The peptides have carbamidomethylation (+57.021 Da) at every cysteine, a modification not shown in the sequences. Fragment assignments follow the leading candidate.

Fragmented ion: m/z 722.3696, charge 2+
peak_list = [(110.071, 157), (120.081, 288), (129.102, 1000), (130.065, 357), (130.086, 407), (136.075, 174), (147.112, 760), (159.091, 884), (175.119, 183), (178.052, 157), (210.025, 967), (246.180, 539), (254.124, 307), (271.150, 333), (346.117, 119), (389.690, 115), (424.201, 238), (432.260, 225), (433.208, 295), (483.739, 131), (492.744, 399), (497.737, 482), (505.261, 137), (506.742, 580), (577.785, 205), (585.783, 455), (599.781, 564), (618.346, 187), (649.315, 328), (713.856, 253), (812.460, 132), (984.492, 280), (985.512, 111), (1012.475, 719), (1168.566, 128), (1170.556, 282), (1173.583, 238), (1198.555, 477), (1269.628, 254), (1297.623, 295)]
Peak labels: 147.112 (y1+); 246.180 (y2+); 432.260 (y3+); 1173.583 (y9+); 271.150 (b2+); 505.261 (b4+); 618.346 (b5+); 389.690 (b6++); 433.208 (b7++); 1012.475 (b8+); 506.742 (b8++); 1198.555 (b9+); 599.781 (b9++); 1297.623 (b10+); 649.315 (b10++); 129.102 (y1-H2O+); 130.086 (y1-NH3+); 254.124 (b2-NH3+); 424.201 (b7-H2O++); 497.737 (b8-H2O++); 984.492 (a8+); 1170.556 (a9+); 1269.628 (a10+); 713.856 (precursor-NH3++); 110.071 (immonium H); 120.081 (immonium F); 159.091 (immonium W); 985.512 (a8+ isotope)
Best candidate: NRPHICSFWVK
Conf.: high
Runners-up: -
Elemental formula: C66H98N20O15S
Theoretical neutral mass: 1442.7241 Da
Explained intensity: 76%
Backbone bonds with an ion: 8 of 10
Source protein: Pre-mRNA-splicing factor RBM22 (Rbm22, Q8BHS3)
Protein's organism: Mus musculus
Precursor neutral mass: 1442.725 Da

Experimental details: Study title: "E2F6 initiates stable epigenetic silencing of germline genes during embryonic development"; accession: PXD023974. The sample material stems from Mus musculus. Sample details: strain: E14TG2a embryonic stem cells; material: nuclear extract; genotype: 3xHA-E2F6 expressing; treatment: anti-HA immunoprecipitation. The instrument was Q Exactive Plus.